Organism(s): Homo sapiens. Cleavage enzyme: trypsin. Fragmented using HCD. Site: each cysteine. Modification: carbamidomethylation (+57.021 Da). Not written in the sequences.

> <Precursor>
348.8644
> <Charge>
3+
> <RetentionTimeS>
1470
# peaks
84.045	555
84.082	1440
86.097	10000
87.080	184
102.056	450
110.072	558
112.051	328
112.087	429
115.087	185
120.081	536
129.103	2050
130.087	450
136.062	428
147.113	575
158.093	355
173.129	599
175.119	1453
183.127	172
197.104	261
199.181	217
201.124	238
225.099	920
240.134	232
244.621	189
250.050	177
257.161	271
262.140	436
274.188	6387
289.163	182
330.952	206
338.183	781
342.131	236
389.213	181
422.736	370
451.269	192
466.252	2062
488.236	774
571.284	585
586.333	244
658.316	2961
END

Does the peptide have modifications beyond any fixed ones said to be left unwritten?
Nope.

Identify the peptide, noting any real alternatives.
LSGREIDVR (prob. 98%)

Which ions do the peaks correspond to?
86.097: immonium L/I; 274.188: y2; 466.252: y8^2+; 175.119: y1; 173.129: a2; 84.045: immonium E-H2O; 102.056: immonium E; 112.087: immonium R-NH3; 422.736: y7^2+; 158.093: y1-NH3; 257.161: y2-NH3; 201.124: b2; 240.134: b3-H2O; 389.213: y3

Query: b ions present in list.
b2.

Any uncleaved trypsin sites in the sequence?
Yes, 1; the enzyme did not cut after R4.

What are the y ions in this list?
y1, y2, y3, y7 and y8.